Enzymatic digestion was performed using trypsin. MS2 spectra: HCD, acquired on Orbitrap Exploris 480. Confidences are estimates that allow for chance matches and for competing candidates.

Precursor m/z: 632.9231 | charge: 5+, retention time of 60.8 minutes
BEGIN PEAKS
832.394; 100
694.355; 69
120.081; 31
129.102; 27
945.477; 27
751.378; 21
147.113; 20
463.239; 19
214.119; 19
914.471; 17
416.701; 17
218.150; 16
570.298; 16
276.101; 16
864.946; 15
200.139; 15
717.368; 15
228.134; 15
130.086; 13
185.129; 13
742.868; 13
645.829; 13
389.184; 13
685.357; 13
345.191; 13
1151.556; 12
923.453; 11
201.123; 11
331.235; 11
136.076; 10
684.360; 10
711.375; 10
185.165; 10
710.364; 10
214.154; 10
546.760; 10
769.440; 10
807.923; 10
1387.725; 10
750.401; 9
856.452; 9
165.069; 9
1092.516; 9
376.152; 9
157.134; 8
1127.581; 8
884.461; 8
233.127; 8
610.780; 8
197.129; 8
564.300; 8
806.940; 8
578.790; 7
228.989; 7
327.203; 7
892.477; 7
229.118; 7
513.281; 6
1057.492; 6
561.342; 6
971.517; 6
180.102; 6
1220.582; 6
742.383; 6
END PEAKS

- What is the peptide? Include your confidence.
  1. LRNEGFDVM[Oxidation]QIINLNPYDKDHAMVLAK (secure, 99%)

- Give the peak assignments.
  832.394	b7
694.355	y12^2
120.081	immonium F
129.102	y1-18
751.378	y13^2
147.113	y1
463.239	y12^3
416.701	b7^2
218.150	y2
570.298	b5
276.101	internal M[Oxidation]Q
864.946	y15^2
200.139	y2-18
717.368	b6
228.134	internal IN
130.086	y1-17
185.129	internal LA
742.868	y13-17^2
645.829	y11^2
389.184	internal M[Oxidation]QI
685.357	y12-18^2
201.123	y2-17
331.235	y3
136.076	immonium Y
769.440	y7
807.923	y14^2
376.152	internal PYD
157.134	internal LA-28
1127.581	y10
884.461	y8
564.300	y10^2
513.281	b4
561.342	y5

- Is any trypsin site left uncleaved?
  The missed-cleavage count is 2, with no cut after R2 and K19.

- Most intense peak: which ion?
  m/z 832.394, ion b7, the first 7 residues (LRNEGFD), charge 1+.

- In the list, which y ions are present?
  y1, y2, y3, y5, y7, y8, y10, y11, y12, y13, y14 and y15.

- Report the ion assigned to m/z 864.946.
  The peak at m/z 864.946 is the ion y15^2, which here means the last 15 residues (NLNPYDKDHAMVLAK), charge 2+.